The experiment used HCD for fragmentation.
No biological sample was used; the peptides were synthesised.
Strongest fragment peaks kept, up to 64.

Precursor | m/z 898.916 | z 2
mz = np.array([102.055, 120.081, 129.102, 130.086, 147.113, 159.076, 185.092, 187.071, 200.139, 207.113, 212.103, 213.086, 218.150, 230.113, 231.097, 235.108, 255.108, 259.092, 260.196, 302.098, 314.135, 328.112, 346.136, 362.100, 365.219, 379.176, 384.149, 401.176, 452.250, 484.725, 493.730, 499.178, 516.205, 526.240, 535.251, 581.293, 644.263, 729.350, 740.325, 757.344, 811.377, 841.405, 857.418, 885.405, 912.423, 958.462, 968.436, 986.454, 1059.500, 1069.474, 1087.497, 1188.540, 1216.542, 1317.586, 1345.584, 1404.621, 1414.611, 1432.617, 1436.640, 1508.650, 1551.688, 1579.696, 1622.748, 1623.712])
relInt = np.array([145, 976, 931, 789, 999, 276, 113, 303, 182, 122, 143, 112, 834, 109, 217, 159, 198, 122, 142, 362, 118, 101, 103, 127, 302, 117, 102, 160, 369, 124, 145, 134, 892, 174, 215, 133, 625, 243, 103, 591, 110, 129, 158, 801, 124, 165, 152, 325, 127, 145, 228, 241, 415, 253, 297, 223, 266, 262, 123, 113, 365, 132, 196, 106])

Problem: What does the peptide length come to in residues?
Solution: 15 residues in total.

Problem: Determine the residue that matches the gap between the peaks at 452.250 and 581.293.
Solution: The gap is 129.043, which matches glutamate (E), residue mass 129.043.

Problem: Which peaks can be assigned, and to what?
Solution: 147.113 -> y1, 218.150 -> y2, 365.219 -> y3, 452.250 -> y4, 581.293 -> y5, 811.377 -> y7, 912.423 -> y8, 841.405 -> y14^2+, 401.176 -> b3, 516.205 -> b4, 644.263 -> b5, 757.344 -> b6, 885.405 -> b7, 986.454 -> b8, 493.730 -> b8^2+, 1087.497 -> b9, 1216.542 -> b10, 1345.584 -> b11, 1432.617 -> b12, 1579.696 -> b13, 129.102 -> y1-H2O, 130.086 -> y1-NH3, 200.139 -> y2-H2O, 255.108 -> b2-NH3, 384.149 -> b3-NH3, 499.178 -> b4-NH3, 740.325 -> b6-NH3, 968.436 -> b8-H2O, 484.725 -> b8-H2O^2+, 535.251 -> b9-H2O^2+, 1414.611 -> b12-H2O, 729.350 -> a6, 958.462 -> a8, 1059.500 -> a9, 1188.540 -> a10, 1317.586 -> a11, 1404.621 -> a12, 1551.688 -> a13, 207.113 -> internal-SF-CO, 212.103 -> internal-QT-H2O, 213.086 -> internal-TE-H2O, 230.113 -> internal-QT, 231.097 -> internal-TE, 235.108 -> internal-SF, 259.092 -> internal-EE, 102.055 -> Imm-E, 120.081 -> Imm-F

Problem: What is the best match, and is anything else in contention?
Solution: DREDQLQTTEESFAK (very high, 99%)

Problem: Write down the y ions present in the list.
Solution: y1, y2, y3, y4, y5, y7, y8 and y14.

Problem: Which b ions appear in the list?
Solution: b3, b4, b5, b6, b7, b8, b9, b10, b11, b12 and b13.